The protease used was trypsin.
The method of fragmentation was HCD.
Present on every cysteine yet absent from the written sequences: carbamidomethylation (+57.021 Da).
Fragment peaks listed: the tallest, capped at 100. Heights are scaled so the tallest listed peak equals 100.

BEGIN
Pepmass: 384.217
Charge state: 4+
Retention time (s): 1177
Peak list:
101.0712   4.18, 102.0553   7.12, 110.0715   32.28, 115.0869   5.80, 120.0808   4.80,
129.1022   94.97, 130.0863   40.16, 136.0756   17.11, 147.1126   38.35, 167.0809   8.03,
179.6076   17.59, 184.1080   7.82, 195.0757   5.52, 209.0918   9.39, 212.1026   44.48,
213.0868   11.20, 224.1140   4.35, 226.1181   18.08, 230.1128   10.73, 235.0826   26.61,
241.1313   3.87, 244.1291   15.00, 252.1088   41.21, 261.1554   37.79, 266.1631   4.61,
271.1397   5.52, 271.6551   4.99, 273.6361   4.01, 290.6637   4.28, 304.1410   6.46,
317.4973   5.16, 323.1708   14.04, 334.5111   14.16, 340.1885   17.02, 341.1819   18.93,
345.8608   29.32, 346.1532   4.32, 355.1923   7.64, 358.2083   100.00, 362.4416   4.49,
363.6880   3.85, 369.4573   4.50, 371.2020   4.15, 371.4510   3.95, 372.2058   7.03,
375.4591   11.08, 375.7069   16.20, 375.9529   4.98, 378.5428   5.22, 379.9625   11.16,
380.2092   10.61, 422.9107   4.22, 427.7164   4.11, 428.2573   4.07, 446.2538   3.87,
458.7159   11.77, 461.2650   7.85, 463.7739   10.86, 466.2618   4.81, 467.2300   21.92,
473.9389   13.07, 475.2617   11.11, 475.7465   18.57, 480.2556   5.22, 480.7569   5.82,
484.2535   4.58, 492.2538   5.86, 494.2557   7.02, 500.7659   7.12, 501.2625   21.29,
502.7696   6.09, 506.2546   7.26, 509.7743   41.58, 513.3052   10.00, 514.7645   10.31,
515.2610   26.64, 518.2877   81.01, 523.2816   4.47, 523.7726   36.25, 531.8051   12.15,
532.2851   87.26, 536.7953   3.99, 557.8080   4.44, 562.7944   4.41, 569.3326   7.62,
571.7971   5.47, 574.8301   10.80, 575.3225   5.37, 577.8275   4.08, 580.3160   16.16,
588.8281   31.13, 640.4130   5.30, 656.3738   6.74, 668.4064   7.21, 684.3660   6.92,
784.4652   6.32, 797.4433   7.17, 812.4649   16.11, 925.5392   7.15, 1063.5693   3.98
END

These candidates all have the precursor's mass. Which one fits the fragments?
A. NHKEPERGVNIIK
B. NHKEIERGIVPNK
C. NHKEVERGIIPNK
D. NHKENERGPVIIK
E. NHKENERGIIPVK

C.

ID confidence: almost certain
Annotation:
- 102.0553: immonium E
- 110.0715: immonium H
- 129.1022: y1-18
- 130.0863: y1-17
- 147.1126: y1
- 179.6076: y3^2+
- 184.1080: PN-28 internal
- 212.1026: PN internal
- 224.1140: a2
- 235.0826: b2-17
- 244.1291: y2-17
- 252.1088: b2
- 261.1554: y2
- 266.1631: HK internal
- 317.4973: b8^3+
- 341.1819: y3-17
- 355.1923: b9^3+
- 358.2083: y3
- 379.9625: precursor-17^4+
- 428.2573: y11^3+
- 463.7739: y8^2+
- 467.2300: b8-17^2+
- 473.9389: y12^3+
- 475.7465: b8^2+
- 513.3052: y9^2+
- 523.2816: b9-18^2+
- 523.7726: b9-17^2+
- 532.2851: b9^2+
- 577.8275: y10^2+
- 580.3160: b10-17^2+
- 588.8281: b10^2+
- 1063.5693: b9